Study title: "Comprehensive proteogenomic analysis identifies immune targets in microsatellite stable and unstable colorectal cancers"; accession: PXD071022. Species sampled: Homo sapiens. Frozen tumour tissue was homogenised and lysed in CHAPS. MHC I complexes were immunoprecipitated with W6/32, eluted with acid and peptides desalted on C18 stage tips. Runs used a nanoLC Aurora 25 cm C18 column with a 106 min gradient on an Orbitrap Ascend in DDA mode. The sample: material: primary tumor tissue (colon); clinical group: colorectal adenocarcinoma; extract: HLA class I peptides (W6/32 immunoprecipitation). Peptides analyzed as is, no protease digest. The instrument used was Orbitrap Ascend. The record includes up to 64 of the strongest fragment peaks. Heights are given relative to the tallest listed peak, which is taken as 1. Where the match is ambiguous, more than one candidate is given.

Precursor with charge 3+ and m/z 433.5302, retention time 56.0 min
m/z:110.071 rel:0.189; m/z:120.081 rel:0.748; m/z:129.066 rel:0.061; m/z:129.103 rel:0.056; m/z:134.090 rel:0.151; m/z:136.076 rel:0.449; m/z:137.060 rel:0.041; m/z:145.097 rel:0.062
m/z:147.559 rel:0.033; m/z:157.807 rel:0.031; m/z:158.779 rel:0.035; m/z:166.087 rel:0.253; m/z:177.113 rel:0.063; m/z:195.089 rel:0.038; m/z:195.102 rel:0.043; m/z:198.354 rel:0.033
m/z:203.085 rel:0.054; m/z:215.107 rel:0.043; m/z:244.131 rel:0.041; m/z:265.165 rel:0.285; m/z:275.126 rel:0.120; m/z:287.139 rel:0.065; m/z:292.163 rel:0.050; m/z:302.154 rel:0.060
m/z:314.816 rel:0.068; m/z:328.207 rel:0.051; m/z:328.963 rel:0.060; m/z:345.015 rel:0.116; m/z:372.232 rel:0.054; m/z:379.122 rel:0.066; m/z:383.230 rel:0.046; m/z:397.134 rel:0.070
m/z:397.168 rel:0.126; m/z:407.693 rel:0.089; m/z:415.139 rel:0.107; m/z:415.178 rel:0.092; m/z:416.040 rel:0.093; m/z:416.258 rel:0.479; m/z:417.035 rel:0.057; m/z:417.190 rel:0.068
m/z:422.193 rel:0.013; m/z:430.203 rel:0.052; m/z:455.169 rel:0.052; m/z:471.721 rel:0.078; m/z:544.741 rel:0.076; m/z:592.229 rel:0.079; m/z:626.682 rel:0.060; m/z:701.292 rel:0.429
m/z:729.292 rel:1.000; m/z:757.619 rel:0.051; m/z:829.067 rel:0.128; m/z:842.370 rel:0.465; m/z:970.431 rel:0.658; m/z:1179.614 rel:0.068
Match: HHEMGHIQYF
Conf.: near certain, 99%
Calculated monoisotopic mass: 1297.5662 Da
Precursor mass error: +2.0 ppm
Explained intensity: 57%
Bonds covered: 6 of 9
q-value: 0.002
From protein: Angiotensin-converting enzyme (ACE, P12821)
Location: 987-996
Taxon: Homo sapiens
Precursor neutral mass: 1297.569 Da
Stretches of unproven order: E3-G5
Peaks accounted for: 110.071 is immonium H, 120.081 is immonium F, 136.076 is immonium Y, 166.087 is y1, 195.089 is int. GH, 275.126 is b2, 455.169 is int. HEMG, 592.229 is b5, 701.292 is a6, 729.292 is b6, 842.370 is b7, 970.431 is b8